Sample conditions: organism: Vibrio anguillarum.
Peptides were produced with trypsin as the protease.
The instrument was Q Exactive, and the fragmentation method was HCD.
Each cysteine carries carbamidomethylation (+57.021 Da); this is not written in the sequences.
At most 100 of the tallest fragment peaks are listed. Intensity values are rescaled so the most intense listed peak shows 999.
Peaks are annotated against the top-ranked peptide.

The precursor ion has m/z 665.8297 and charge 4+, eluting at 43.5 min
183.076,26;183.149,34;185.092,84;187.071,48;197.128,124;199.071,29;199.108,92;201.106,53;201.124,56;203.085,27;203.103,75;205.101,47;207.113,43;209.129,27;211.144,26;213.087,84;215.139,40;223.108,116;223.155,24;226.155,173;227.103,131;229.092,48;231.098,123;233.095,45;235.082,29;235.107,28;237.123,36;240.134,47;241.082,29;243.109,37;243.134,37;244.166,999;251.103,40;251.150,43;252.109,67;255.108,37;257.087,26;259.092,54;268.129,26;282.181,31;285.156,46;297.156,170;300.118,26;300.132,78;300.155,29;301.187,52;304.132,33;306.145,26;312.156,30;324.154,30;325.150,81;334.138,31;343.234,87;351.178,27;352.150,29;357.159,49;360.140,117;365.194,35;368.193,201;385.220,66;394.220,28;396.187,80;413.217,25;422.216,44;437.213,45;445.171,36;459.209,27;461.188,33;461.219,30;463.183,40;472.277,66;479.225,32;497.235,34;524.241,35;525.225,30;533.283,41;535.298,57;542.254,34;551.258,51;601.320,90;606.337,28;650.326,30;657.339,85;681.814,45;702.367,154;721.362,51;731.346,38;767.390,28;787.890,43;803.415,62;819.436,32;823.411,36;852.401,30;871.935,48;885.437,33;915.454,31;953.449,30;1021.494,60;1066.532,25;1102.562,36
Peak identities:
mz,ion
226.155,y2-H2O
229.092,internal GNG
243.109,b3
244.166,y2
285.156,internal NGL
300.132,b4
300.155,internal GLE
304.132,internal TMA
334.138,internal SYT-H2O
343.234,y3
351.178,internal VNH
352.150,internal SYT
360.140,internal TEE
365.194,internal NHL
385.220,a5
396.187,b5-NH3
413.217,b5
422.216,internal AVNH
437.213,internal HLAD
459.209,internal TEEV
461.188,internal TTEE
472.277,y4
524.241,b6-H2O
525.225,b6-NH3
542.254,b6
601.320,y5
702.367,y6
803.415,y7
1021.494,b20-H2O²⁺
1102.562,y10
Rank 1: AGNGLESYTMAVNHLADLTTEEVPK
ID confidence: 90%
Modified residues: none | Elemental formula: C114H182N30O41S | Error: +3.7 ppm | Cleavages seen: 11 of 24 | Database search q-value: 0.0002 | Measured neutral mass: 2659.290 Da